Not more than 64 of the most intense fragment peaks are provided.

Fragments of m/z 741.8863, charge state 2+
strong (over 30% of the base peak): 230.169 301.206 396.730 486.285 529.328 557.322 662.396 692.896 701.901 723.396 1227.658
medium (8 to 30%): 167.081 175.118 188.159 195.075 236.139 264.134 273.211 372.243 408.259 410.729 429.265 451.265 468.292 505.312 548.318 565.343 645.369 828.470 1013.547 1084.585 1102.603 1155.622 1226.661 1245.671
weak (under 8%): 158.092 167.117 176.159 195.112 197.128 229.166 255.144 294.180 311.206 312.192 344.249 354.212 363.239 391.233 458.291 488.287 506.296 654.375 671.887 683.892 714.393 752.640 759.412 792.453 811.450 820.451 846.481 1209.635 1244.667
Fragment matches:
175.118  y1 +R
468.292  y4 +PPV
565.343  y5 +P
662.396  y6 +P
301.206  b1 +(tmt)-A
372.243  b2 +A
429.265  b3 +G
486.285  b4 +G
557.322  b5 +A
654.375  b6 +P
158.092  y1-NH3
354.212  y3-NH3
451.265  y4-NH3
548.318  y5-NH3
645.369  y6-NH3
828.470  y8-H3PO4
1013.547  y11-H3PO4
1084.585  y12-H3PO4
723.396  b7-H3PO4
820.451  b8-H3PO4
273.211  a1
344.249  a2
458.291  a4
529.328  a5
692.896  precursor-H3PO4 2+
167.117  internal PP-CO
195.112  internal PP
197.128  internal PV
294.180  internal PPV
391.233  internal PPPV
488.287  internal PPPPV
230.169  whole tag
Ranking: {"(tmt)-AAGGAPS(ph)PPPPVR": "secure"}
Molecular formula: C60[13C]4H105N17[15N]O20P
Calculated mass: 1481.7595 Da
Mass error: -1.0 ppm
Intensity explained: 68%
Measured neutral mass: 1481.758 Da
Order not shown by the fragments: P10-V12

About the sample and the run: organism=Homo sapiens. Conditions of this sample: material: biliary tract cancer cells; strain: KKU-055; time: 30 min; extract: Fe(III)-IMAC phosphopeptide enrichment. Enzymatic digestion was performed using trypsin. The measurements were made on Q Exactive.